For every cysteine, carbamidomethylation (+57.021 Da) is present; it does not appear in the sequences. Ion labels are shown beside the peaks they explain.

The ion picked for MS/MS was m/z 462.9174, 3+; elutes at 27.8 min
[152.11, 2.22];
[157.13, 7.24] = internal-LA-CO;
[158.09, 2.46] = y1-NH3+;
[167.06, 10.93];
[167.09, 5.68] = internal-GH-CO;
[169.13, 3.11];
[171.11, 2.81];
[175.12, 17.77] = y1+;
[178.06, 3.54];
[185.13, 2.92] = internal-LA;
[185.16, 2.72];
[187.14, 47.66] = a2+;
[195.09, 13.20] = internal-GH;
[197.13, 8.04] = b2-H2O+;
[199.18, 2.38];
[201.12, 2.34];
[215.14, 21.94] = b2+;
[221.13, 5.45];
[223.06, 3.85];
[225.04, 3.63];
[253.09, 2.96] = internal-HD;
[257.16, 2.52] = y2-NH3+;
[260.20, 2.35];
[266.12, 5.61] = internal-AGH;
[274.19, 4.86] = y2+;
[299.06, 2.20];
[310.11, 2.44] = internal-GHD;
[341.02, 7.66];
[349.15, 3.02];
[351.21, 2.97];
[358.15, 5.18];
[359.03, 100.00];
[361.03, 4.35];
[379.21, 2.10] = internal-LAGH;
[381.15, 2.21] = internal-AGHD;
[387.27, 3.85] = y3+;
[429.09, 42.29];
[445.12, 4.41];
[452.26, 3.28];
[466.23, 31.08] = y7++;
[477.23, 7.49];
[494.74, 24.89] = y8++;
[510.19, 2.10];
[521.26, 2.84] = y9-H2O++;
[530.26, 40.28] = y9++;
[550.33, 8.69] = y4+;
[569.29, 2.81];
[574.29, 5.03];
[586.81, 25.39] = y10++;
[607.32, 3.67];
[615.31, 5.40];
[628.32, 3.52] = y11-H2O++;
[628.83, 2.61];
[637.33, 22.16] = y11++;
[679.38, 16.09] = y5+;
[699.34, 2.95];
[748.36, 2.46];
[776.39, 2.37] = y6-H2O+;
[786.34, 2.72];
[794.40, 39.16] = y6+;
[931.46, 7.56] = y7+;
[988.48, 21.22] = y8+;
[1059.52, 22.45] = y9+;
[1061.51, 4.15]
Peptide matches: {"ITLAGHDEYIVR": "secure"}
Molecular formula: C62H99N17O19
Monoisotopic mass: 1385.7303 Da
Precursor mass error: +0.0 ppm
Cleavages seen: 11 of 11

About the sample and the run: Organism of origin: Nicotiana benthamiana. Recorded for this sample: material: leaf; treatment: biotin labelling; time: 30 min; extract: streptavidin enrichment of biotinylated proteins. Digested with trypsin. The spectra come from Q Exactive, and fragmentation was by HCD.